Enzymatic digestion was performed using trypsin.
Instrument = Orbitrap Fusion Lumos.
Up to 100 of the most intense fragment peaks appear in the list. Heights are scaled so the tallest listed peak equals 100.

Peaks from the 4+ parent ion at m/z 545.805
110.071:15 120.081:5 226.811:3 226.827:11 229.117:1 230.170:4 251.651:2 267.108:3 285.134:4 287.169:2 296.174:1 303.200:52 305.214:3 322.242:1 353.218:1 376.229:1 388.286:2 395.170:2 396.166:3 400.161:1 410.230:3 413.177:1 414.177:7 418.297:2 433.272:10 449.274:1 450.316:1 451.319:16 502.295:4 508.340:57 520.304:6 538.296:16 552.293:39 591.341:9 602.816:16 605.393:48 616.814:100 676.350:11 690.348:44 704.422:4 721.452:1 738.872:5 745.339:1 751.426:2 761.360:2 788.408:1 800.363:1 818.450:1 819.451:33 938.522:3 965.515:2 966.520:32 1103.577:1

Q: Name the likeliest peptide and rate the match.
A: [+304.2071]-QSALDFHEFPVPGK[+304.2071] (confidence 99%)

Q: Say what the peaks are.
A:
- imm. H, 110.071
- imm. F, 120.081
- int. LD, 229.117
- int. HE, 267.108
- int. FH, 285.134
- y(3)++, 303.200
- cleaved tag, 305.214
- int. FHE-H2O, 396.166
- int. DFH, 400.161
- int. FHE, 414.177
- b(1), 433.272
- y(1), 451.319
- b(2)-H2O, 502.295
- y(2), 508.340
- b(2), 520.304
- b(7)++, 552.293
- b(3), 591.341
- y(3), 605.393
- b(8)++, 616.814
- b(9)++, 690.348
- b(4), 704.422
- b(10)++, 738.872
- b(11)++, 788.408
- b(5), 819.451
- a(6), 938.522
- b(6), 966.520
- b(7), 1103.577